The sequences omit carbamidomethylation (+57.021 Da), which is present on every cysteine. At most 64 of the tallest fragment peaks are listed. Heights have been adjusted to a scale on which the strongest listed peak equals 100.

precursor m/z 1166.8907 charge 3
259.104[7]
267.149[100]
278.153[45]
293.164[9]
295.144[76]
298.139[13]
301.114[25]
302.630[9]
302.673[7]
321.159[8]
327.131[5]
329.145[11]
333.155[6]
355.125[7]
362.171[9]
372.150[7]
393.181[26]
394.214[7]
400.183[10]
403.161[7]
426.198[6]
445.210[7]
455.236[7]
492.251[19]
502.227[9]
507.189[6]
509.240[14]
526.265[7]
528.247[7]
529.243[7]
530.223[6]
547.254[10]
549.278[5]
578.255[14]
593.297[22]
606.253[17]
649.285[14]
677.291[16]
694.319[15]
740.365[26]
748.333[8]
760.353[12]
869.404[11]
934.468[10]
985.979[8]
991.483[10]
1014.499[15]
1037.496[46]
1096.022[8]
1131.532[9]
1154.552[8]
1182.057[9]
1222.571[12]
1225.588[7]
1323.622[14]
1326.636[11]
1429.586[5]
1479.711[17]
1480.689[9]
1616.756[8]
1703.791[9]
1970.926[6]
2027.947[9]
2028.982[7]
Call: FFVDNAASGNITAYGPGLSHGVTGQPAEFTVDMK
Match confidence: 99%
Other possibilities: nothing close
Chemical formula: C156H232N40O50S
Monoisotopic mass: 3497.6562 Da
Precursor mass error: -1.7 ppm
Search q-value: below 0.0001
Taxon: Echinococcus multilocularis
Measured neutral mass: 3497.650 Da
Fragment matches:
internal SGN: 259.104
a2+: 267.149
y2+: 278.153
b2+: 295.144
internal PAE: 298.139
internal DNA: 301.114
internal VDN: 329.145
y6-NH3++: 362.171
internal DNAA: 372.150
y3+: 393.181
b3+: 394.214
internal VDNA: 400.183
y7-H2O++: 426.198
internal PAEF: 445.210
y4+: 492.251
b4+: 509.240
internal PGLSHG: 549.278
y5+: 593.297
b5-NH3+: 606.253
b6-NH3+: 677.291
b6+: 694.319
y6+: 740.365
b7-NH3+: 748.333
y7+: 869.404
y19++: 985.979
y20++: 1014.499
y9+: 1037.496
y21++: 1096.022
y22++: 1131.532
y23++: 1182.057
y11+: 1222.571
y12+: 1323.622
y14+: 1479.711
y15+: 1616.756
y16+: 1703.791
y19+: 1970.926
y20+: 2027.947

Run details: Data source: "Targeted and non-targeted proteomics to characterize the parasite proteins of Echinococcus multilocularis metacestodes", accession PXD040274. The sample material stems from Echinococcus multilocularis. Sample conditions: material: metacestode vesicle tissue; method: nanoLC C18, Q Exactive, data-dependent label-free. Proteolysis: trypsin. The fragments were produced by HCD.